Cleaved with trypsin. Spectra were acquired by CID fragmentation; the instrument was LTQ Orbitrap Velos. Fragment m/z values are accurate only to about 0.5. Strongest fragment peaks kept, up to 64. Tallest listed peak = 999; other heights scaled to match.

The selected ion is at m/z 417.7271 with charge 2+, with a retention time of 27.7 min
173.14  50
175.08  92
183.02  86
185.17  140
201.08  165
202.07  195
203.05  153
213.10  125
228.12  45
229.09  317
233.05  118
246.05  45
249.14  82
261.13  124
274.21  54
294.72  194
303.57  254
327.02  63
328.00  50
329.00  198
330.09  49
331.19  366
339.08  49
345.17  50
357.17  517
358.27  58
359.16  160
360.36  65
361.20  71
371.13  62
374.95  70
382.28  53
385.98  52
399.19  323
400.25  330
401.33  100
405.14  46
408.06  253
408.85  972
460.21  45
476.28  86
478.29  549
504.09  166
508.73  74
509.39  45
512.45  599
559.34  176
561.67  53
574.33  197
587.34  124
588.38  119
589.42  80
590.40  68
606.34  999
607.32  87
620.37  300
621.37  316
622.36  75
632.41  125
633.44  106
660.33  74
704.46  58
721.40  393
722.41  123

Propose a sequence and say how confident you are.
IDQFGVR, probability 0.99

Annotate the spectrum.
175.08 y1 | 274.21 y2 | 331.19 y3 | 478.29 y4 | 606.34 y5 | 721.40 y6 | 361.20 y6++ | 229.09 b2 | 357.17 b3 | 660.33 b6 | 460.21 y4-H2O | 339.08 b3-H2O | 201.08 a2 | 476.28 a4 | 408.85 parent-H2O++ | 358.27 b3 iso1 | 607.32 y5 iso1 | 722.41 y6 iso1

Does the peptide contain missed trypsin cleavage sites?
No site was missed.